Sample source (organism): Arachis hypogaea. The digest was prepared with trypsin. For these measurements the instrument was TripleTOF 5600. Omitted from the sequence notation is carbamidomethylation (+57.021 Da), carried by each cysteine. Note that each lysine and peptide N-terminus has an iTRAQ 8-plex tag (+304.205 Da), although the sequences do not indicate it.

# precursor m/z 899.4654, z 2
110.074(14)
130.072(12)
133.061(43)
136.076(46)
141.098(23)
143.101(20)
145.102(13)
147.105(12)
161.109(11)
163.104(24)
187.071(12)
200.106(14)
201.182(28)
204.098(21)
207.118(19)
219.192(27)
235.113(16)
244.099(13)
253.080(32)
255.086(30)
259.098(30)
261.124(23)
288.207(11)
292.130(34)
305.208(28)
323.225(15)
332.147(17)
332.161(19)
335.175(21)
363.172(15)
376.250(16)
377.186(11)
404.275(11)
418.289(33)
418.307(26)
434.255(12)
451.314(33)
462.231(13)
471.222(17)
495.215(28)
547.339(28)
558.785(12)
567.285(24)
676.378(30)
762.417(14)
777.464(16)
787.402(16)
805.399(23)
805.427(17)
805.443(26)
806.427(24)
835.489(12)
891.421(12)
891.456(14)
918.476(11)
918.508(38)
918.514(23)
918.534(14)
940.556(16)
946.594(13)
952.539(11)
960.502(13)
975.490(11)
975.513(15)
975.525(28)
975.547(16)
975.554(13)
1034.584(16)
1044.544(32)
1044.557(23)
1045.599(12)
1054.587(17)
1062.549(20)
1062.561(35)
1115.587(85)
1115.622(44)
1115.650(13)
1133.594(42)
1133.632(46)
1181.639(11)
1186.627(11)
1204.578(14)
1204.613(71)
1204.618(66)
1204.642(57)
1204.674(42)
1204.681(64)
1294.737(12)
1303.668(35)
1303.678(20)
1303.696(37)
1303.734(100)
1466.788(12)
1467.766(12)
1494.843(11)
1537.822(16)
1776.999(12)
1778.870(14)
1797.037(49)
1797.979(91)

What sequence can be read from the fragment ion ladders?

Precursor neutral mass is 1796.916 Da (m/z 899.4654, charge state 2+).

Starting from water plus a proton (19.018), the y series reads from the C-terminus:
y1 133.061: +114.043 = N
y2 204.098: +71.037 = A
y3 261.124: +57.026 = G
y4 332.161: +71.037 = A
y5 495.215: +163.054 = Y
Subtracting the last y ion from MH+: 1302.71 = an unread stretch

b fragments, read from the N-terminus, starting with one proton (1.007):
b1 418.289: +417.282 = L/I with the terminal +304.21
b2 547.339: +129.050 = E
b3 676.378: +129.039 = E
b4 805.427: +129.049 = E
b5 918.508: +113.081 = L/I
b6 975.525: +57.017 = G
b7 1062.561: +87.036 = S
b8 1133.594: +71.033 = A
b9 1204.642: +71.048 = A
b10 1303.696: +99.054 = V

The peptide that matches is IEEELGSAAVYAGAN, with a calculated mass of 1796.910 Da. The mass differences alone cannot distinguish L from I.

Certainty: 99%
Interpreted peaks: 133.061 -> y1, 136.076 -> Y immonium, 187.071 -> y2-NH3, 204.098 -> y2, 261.124 -> y3, 292.130 -> internal YAG, 332.161 -> y4, 418.289 -> b1, 495.215 -> y5, 547.339 -> b2, 676.378 -> b3, 787.402 -> b4-H2O, 805.399 -> y9-H2O, 805.427 -> b4, 918.508 -> b5, 975.490 -> y11-H2O, 975.525 -> b6, 1044.557 -> b7-H2O, 1062.561 -> b7, 1115.587 -> b8-H2O, 1133.594 -> b8, 1186.627 -> b9-H2O, 1204.642 -> b9, 1303.696 -> b10, 1466.788 -> b11, 1537.822 -> b12